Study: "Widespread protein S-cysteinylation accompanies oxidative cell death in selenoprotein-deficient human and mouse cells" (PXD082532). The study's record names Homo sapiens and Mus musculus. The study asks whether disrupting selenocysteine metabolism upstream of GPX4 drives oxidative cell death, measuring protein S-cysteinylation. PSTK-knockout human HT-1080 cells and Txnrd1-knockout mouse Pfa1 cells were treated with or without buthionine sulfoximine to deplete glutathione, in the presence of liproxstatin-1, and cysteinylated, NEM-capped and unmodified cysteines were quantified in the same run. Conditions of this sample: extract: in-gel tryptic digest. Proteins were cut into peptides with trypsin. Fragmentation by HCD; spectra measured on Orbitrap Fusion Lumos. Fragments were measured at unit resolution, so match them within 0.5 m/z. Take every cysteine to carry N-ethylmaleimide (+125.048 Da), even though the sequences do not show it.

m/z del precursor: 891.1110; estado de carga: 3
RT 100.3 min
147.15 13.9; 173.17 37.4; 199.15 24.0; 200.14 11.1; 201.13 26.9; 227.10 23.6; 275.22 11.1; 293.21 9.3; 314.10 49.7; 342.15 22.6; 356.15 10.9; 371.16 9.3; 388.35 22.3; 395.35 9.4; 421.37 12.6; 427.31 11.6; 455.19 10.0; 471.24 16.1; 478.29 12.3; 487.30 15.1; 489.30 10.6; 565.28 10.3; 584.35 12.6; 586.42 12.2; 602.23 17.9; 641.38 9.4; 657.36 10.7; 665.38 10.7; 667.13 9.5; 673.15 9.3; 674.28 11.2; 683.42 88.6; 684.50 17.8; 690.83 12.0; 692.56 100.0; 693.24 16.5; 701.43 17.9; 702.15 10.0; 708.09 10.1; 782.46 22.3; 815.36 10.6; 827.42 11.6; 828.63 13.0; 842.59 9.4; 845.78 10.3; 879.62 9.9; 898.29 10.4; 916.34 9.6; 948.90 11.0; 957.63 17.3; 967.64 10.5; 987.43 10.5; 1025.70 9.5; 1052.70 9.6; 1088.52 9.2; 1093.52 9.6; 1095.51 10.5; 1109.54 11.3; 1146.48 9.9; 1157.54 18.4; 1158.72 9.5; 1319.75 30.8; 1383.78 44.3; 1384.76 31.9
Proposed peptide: SILIDESTQATEPECM[Oxidation]VPVVLGAK
ID confidence: confident
Runners-up: none
Mods: oxidation on M16
Calculated monoisotopic mass: 2670.3132 Da
Explained intensity: 53%
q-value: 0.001
Order taken from the database: S1-I2, D5-S7, T8-Q9, A10-E12, C15-M16, G22-A23
Peaks accounted for: y1 = 147.15, a2 = 173.17, b2 = 201.13, y3 = 275.22, b3 = 314.10, y4-17 = 371.16, y4 = 388.35, b4 = 427.31, y5 = 487.30, y6 = 586.42, y7-18 = 665.38, y7 = 683.42, y7+i = 684.50, y12^2 = 692.56, b13^2 = 693.24, y8 = 782.46, y17^2 = 957.63, b9 = 987.43, y10 = 1157.54, y10+i = 1158.72, y12 = 1383.78, y12+i = 1384.76